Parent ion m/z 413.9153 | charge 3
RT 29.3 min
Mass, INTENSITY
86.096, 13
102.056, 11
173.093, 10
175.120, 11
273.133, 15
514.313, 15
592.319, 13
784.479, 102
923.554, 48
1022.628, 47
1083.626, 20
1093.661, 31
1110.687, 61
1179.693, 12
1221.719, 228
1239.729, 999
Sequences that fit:
  EAVRPGVLRSR (strong, 90%)
Modified residues: none
Elemental formula: C52H94N20O15
Mass error: +2.7 ppm
Matched intensity: 83%
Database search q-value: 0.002
Protein match: 2-aminoethanethiol dioxygenase (ADO, Q96SZ5)
Position in protein: 163-173
Species: Homo sapiens
Interpreted peaks:
175.120  y1
784.479  y7
1110.687  y10
514.313  y4-NH3
923.554  y8-NH3
1022.628  y9-NH3
1093.661  y10-NH3
592.319  b6-H2O
102.056  a1
173.093  a2
1239.729  precursor
86.096  imm L/I

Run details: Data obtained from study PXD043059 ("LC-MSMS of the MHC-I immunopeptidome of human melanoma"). The sample was taken from Homo sapiens. Sample conditions: extract: MHC class I immunoprecipitated peptides. Protease treatment was omitted before the peptides were measured. Source instrument: orbitrap.